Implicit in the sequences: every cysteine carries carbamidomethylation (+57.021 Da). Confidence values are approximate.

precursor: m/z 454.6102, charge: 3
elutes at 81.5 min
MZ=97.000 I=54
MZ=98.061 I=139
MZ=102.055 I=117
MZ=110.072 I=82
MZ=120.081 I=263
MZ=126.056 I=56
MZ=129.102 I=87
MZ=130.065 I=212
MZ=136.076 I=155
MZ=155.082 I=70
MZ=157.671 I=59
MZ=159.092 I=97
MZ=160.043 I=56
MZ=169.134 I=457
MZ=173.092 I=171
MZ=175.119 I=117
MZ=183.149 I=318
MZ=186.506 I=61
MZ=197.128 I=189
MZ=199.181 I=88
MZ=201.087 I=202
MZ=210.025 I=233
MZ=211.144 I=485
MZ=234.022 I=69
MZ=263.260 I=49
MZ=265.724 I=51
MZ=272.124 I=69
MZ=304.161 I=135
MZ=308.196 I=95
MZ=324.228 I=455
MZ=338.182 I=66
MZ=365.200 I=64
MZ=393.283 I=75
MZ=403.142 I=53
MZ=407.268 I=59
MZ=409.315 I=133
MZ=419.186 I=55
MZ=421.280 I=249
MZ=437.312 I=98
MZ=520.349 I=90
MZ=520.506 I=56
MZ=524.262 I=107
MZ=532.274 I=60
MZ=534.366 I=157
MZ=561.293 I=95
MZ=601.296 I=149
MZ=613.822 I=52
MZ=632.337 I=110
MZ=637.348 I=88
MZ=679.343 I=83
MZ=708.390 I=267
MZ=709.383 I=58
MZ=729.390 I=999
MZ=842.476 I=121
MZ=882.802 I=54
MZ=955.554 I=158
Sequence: VPPLLIPAEREK
Assignment confidence: firm
Chemical formula: C63H108N16O17; Theoretical neutral mass: 1360.8078 Da; Matched intensity: 44%; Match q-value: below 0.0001; Protein match: Uncharacterized protein (LtaPh_3032500, A0A640KPI4); Measured neutral mass: 1360.809 Da; Order taken from the database: V1-P2, P3-L4, E9-K12
Matched peaks: Imm-E 102.06 | y1-H2O+ 129.10 | a2+ 169.13 | b2+ 197.13 | internal PPL 308.20 | internal PLL 324.23 | y6++ 365.20 | b4+ 407.27 | internal PPLL 421.28 | internal PLLI 437.31 | b5+ 520.35 | internal PPLLI 534.37 | y4+ 561.29 | y5+ 632.34 | y6+ 729.39 | y7+ 842.48 | y8+ 955.55

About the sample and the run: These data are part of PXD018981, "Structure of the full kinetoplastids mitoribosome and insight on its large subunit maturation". Species in the dataset: Leishmania tarentolae and Trypanosoma cruzi cruzi. Protease: trypsin. Recorded on Q Exactive.